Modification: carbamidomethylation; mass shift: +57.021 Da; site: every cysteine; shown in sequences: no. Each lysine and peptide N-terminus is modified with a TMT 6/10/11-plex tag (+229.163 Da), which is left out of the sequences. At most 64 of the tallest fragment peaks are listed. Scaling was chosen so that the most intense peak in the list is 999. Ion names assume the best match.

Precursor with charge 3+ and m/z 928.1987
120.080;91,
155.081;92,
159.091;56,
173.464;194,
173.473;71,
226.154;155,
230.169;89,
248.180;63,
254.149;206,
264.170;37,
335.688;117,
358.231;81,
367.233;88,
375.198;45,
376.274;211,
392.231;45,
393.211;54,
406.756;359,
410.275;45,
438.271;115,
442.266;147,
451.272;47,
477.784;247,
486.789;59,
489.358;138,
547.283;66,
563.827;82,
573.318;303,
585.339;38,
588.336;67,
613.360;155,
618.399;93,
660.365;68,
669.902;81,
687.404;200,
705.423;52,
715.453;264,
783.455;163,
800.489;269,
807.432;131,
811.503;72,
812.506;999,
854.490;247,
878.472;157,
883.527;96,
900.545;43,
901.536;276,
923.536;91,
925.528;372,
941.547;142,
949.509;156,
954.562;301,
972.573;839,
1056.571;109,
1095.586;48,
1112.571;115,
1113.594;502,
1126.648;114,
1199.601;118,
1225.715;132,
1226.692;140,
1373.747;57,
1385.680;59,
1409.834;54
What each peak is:
376.274	y1
489.358	y2
618.399	y3
715.453	y4
358.231	y4^2+
812.506	y5
406.756	y5^2+
941.547	y6
1056.571	y7
1113.594	y8
1373.747	y10
588.336	b3
687.404	b4
800.489	b5
901.536	b6
972.573	b7
1126.648	b9
1225.715	b10
1409.834	b12
923.536	y6-H2O
1095.586	y8-H2O
783.455	b5-NH3
883.527	b6-H2O
954.562	b7-H2O
155.081	PG internal
254.149	PGV internal
367.233	PGVL internal
438.271	PGVLA internal
585.339	PGVLAF internal
120.080	imm. F
230.169	cleaved tag
Candidate: MLNVITAPGVLAFLGDEPPELK, 0.99
Theoretical neutral mass: 2781.5756 Da; Backbone bonds with an ion: 16 of 21; From protein: 26S proteasome regulatory subunit RPN2 (CTHT_0018170, G0S2R3); Position in protein: 1-22; Taxon: Chaetomium thermophilum; Residues the ladder does not order: M1-N3, P8-G9, L11-A12, F13-L14

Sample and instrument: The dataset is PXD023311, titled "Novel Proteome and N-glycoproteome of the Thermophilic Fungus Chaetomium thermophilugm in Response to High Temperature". Biological source: Thermochaetoides thermophila. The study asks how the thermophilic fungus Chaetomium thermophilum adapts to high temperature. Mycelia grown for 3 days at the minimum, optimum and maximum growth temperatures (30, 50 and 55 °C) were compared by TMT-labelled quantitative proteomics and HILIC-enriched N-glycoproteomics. The sample: strain: CGMCC 3.17990; material: mycelium; medium: CCM medium; time: 3 days growth; temperature: 30, 50 and 55 °C mixed in one TMT set; fraction: 15. Peptides were generated by digestion with trypsin. Fragment spectra were generated by HCD and measured on Q Exactive Plus.